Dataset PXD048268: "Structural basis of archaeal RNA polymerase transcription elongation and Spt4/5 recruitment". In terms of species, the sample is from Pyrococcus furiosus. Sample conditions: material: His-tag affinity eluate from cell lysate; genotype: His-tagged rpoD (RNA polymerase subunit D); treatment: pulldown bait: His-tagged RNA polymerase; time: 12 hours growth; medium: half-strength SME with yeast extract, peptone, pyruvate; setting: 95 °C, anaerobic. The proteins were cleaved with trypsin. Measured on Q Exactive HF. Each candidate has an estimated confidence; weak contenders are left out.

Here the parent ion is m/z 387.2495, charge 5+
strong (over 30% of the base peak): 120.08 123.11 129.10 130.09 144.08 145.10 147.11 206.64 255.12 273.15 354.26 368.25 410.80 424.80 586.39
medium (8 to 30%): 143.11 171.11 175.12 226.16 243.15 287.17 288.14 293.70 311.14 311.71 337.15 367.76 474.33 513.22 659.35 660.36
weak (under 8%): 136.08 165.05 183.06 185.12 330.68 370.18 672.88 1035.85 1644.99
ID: VRRPLIIVENGVPKLTK, fairly high
Formula: C88H158N26O22 | Calculated monoisotopic mass: 1931.2044 Da | Mass error: +3.5 ppm | Intensity explained: 39% | Bonds covered: 7 of 16 | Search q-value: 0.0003 | From protein: DNA-directed RNA polymerase subunit beta (PF1564, Q8U0M3) | Organism: Pyrococcus furiosus | Precursor neutral mass: 1931.211 Da | Stretches of unproven order: V1-R3, P4-L5, E9-V12, P13-T16
Fragment matches:
b3 2+	206.64
y1-H2O	129.10
b7 2+	424.80
b6 2+	368.25
y5	586.39
y1	147.11
y1-NH3	130.09
y5 2+	293.70
b5 2+	311.71
b8 2+	474.33